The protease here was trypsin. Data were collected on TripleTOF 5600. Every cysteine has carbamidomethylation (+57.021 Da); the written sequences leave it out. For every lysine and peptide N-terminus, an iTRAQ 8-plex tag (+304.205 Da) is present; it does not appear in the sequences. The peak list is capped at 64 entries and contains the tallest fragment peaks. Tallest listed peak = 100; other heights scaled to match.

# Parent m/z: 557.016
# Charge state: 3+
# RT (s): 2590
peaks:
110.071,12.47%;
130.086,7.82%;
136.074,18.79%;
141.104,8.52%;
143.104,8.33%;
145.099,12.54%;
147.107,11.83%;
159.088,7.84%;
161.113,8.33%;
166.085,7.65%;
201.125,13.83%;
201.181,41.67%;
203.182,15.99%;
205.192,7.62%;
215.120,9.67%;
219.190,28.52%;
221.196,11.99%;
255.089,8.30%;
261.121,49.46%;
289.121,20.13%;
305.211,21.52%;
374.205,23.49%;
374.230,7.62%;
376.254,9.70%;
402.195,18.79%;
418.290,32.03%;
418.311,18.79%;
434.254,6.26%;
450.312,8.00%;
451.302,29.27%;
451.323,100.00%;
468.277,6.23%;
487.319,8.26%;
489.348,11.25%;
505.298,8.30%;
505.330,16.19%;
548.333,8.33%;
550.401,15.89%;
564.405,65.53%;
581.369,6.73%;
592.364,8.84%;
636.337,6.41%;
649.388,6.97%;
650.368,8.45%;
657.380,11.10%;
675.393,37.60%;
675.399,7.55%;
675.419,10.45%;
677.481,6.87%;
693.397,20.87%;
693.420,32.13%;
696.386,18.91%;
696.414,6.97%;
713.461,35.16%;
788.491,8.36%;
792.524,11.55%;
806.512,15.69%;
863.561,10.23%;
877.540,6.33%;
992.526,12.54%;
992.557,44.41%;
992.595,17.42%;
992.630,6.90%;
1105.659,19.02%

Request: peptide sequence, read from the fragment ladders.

A neutral mass of 1668.026 Da follows from the precursor at m/z 557.016 with charge 3+.

y series from the C-terminal end, starting value H2O + H+ (19.018):
y1 451.323: +432.305 = K(+304.21)
y2 564.405: +113.082 = L/I
y3 677.481: +113.076 = L/I
y4 792.524: +115.043 = D
y5 863.561: +71.037 = A
What is left from the last y ion to MH+: 805.47 = an unread stretch

With a proton (1.007) as the starting point, the b ladder from the N-terminus reads:
b1 418.290: +417.283 = L/I with the terminal +304.21
b2 505.330: +87.040 = S
b3 592.364: +87.034 = S
b4 693.420: +101.056 = T
b5 806.512: +113.092 = L/I
b6 877.540: +71.028 = A
b7 992.557: +115.017 = D
b8 1105.659: +113.102 = L/I
The last b ion falls 545.36 short of MH+ minus water, which corresponds to an unread stretch

Matched to LSSTIADILK, 1668.028 Da calc. Note that the steps do not separate L from I.

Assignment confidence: 99%
Peaks accounted for:
y1	451.323
y2	564.405
y3	677.481
y4	792.524
y5	863.561
b1	418.290
b2	505.330
b3	592.364
b4	693.420
b5	806.512
b6	877.540
b7	992.557
b8	1105.659
b2-H2O	487.319
b4-H2O	675.399
b5-H2O	788.491